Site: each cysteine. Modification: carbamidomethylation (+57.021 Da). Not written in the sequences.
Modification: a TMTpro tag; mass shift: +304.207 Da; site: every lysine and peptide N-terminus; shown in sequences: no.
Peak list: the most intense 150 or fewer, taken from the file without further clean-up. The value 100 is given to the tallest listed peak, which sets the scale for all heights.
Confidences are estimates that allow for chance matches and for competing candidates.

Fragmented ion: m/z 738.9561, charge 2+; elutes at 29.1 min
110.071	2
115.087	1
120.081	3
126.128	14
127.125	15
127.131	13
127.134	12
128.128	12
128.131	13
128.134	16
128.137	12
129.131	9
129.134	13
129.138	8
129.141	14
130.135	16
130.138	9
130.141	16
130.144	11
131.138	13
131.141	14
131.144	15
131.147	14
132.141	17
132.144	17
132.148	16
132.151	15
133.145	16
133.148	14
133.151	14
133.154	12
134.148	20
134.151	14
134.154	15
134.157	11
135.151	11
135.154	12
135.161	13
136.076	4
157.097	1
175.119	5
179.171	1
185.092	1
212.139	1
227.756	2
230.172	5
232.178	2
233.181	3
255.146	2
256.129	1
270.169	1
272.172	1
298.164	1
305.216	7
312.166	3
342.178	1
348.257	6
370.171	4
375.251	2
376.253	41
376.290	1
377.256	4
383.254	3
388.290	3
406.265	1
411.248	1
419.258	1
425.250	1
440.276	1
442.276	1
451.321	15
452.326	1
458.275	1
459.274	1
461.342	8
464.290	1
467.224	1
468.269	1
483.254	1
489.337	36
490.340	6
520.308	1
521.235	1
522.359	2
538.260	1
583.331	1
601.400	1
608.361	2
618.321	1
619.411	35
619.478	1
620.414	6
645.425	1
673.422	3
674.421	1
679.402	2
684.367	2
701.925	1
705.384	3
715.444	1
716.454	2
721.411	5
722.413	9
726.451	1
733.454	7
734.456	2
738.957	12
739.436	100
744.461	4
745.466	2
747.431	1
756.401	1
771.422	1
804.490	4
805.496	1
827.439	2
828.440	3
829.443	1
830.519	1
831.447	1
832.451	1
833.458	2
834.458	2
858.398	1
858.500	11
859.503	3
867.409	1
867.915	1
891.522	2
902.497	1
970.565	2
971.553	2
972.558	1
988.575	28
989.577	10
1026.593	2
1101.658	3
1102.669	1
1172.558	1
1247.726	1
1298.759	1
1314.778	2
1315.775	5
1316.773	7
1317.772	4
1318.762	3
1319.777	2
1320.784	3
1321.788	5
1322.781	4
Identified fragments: y1 +K 451.321; y2 +A 522.359; y3 +P 619.411; y4 +N 733.454; y5 +A 804.490; y6 +S 891.522; y7 +P 988.575; y8 +I 1101.658; b1 +A 376.253; b2 +I 489.337; b4 +PS 673.422; b5 +A 744.461; b6 +N 858.500; b8 +PA 1026.593; y3-H2O 601.400; y4-H2O 715.444; y7-H2O 970.565; y7-NH3 971.553; b5-H2O 726.451; a1 348.257; a2 461.342; a4 645.425; precursor^2 738.957; internal-PS-CO 157.097; internal-PS 185.092; internal-PSA 256.129; internal-PSAN 370.171; internal-PSANP 467.224; internal-PSANPA 538.260; whole tag 305.216; reporter 126.128; reporter 127.125; reporter 127.131; reporter 127.134; reporter 128.128; reporter 128.131; reporter 128.134; reporter 128.137; reporter 129.131; reporter 129.134; reporter 129.138; reporter 129.141; reporter 130.135; reporter 130.138; reporter 130.141; reporter 130.144; reporter 131.138; reporter 131.141; reporter 131.144; reporter 131.147; reporter 132.141; reporter 132.144; reporter 132.148; reporter 132.151; reporter 133.145; reporter 133.148; reporter 133.151; reporter 133.154; reporter 134.148; reporter 134.151; reporter 134.154; reporter 134.157; reporter 135.151; reporter 135.154; reporter 135.161; b1 13C 377.256; y1 13C 452.326; b2 13C 490.340; y3 13C 620.414; b4 13C 674.421; y4 13C 734.456; b5 13C 745.466; y5 13C 805.496; b6 13C 859.503; y7-NH3 13C 972.558; y7 13C 989.577; y8 13C 1102.669
Possible peptides:
1) AIPSANPAK - 99%
Modifications: only the fixed ones | Monoisotopic mass: 1475.8957 Da | Precursor error: +1.3 ppm | Share of listed intensity explained: 76% | Bonds covered: 8 of 8 | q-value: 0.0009 | Source protein: Programmed cell death 6-interacting protein (PDCD6IP, Q8WUM4) | Location: 533-541 | Cleavage: one end was not made by the enzyme | Order not fixed by the main ion series: none

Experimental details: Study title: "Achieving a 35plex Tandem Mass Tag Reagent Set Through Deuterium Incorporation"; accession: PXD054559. The biological source of the sample is Homo sapiens. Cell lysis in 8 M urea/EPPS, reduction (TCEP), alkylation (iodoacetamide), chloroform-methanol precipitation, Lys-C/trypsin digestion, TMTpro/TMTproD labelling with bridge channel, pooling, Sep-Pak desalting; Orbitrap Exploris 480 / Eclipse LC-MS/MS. Experimental condition: material: cells. Enzymatic digestion was performed using trypsin. Fragmentation type: HCD.